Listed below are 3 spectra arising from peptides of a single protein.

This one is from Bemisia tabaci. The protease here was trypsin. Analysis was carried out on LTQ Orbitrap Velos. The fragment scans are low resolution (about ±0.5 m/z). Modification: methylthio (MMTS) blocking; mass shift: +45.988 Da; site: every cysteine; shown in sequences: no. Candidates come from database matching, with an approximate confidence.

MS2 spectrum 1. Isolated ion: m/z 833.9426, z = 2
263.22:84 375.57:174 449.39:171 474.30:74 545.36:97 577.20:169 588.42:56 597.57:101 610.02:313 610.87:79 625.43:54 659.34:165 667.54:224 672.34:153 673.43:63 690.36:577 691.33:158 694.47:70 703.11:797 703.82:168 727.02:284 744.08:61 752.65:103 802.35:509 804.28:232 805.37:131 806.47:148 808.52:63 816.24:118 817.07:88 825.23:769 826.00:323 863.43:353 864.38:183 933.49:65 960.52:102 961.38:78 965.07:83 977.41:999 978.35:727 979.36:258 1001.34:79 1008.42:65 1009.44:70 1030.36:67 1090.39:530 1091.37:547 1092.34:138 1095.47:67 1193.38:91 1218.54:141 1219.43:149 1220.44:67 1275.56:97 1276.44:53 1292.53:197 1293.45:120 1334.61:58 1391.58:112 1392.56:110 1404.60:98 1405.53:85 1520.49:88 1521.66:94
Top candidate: YVADKINGFNAVVEK
Conf.: confident, 99%
Not ruled out: none close
Assigned peaks: 977.41 = y9; 703.11 = y13(2+); 825.23 = p-18(2+); 978.35 = y9 M+1; 690.36 = b6; 1090.39 = y10; 863.43 = y8; 610.02 = y11(2+); 804.28 = b7; 667.54 = y12(2+); 1292.53 = b12; 864.38 = y8 M+1; 449.39 = b4; 577.20 = b5; 659.34 = y6; 691.33 = b6 M+1; 672.34 = b6-18; 806.47 = y7; 1218.54 = y11; 805.37 = b7 M+1; 1293.45 = b12 M+1; 1391.58 = b13; 1392.56 = b13 M+1; 752.65 = y14(2+); 960.52 = y9-17; 1404.60 = y13; 545.36 = y5; 1275.56 = b12-17; 1521.66 = b14 M+1; 1193.38 = b11; 1520.49 = b14; 1405.53 = y13 M+1; 263.22 = b2; 961.38 = y9-17 M+1; 474.30 = y4; 1008.42 = b9; 1276.44 = b12-17 M+1

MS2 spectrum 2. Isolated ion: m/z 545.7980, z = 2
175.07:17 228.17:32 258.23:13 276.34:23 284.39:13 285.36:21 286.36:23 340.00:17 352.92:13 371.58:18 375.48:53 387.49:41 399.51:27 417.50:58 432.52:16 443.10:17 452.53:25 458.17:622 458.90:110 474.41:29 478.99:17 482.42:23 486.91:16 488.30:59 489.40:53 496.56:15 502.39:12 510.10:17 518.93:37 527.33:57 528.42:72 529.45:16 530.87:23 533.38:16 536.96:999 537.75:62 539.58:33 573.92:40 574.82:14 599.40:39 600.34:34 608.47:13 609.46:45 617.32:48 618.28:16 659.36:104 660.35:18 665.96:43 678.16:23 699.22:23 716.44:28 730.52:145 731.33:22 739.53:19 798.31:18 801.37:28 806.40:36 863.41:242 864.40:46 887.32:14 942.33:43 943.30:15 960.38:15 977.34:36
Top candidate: INGFNAVVEK
Conf.: confident, 99%
Not ruled out: none close
Assigned peaks: 536.96 = p-18(2+); 863.41 = y8; 659.36 = y6; 527.33 = y5-18; 617.32 = b6; 864.40 = y8 M+1; 599.40 = b6-18; 806.40 = y7; 228.17 = b2; 474.41 = y4; 716.44 = b7; 699.22 = b7-17; 660.35 = y6 M+1; 618.28 = b6 M+1

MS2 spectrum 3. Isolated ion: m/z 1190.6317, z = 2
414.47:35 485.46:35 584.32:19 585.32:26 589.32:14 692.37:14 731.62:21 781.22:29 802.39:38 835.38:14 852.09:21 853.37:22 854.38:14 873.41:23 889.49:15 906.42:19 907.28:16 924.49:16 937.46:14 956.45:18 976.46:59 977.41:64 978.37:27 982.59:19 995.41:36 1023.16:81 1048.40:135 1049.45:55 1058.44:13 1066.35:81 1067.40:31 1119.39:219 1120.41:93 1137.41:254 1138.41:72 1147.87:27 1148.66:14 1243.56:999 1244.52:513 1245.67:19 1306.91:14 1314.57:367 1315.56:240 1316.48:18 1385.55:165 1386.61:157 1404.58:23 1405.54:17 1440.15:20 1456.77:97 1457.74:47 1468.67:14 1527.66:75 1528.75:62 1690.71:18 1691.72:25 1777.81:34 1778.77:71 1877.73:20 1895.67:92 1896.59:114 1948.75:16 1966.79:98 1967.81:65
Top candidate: TYAPAVSYAAAAPAVSYAAVAPAVK
Conf.: confident, 99%
Not ruled out: none close
Assigned peaks: 1243.56 = y13; 1244.52 = y13 M+1; 1314.57 = y14; 1137.41 = b12; 1315.56 = y14 M+1; 1119.39 = b12-18; 1385.55 = y15; 1386.61 = y15 M+1; 1048.40 = b11-18; 1896.59 = b20 M+1; 1966.79 = b21; 1456.77 = y16; 1120.41 = b12-18 M+1; 1895.67 = b20; 1023.16 = y22(2+); 1066.35 = b11; 1527.66 = y17; 1138.41 = b12 M+1; 1778.77 = b19-18; 1967.81 = b21 M+1; 977.41 = b10-18; 1528.75 = y17 M+1; 976.46 = y10; 1049.45 = b11-18 M+1; 1457.74 = y16 M+1; 995.41 = b10; 1777.81 = y19; 1067.40 = b11 M+1; 978.37 = b10-18 M+1; 585.32 = b6-18; 1404.58 = b15; 853.37 = b8; 1877.73 = b20-18; 584.32 = y6; 1405.54 = b15 M+1; 854.38 = b8 M+1

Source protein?
Cuticle protein (BEMITA_LOCUS4223, A0A9P0G4C0).

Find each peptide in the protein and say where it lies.
TYAPAVSYAAAAPAVSYAAVAPAVK (82-106), YVADKINGFNAVVEK (166-180), INGFNAVVEK (171-180).

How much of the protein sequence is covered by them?
The peptides cover 40 of the 238 residues, i.e. 17%.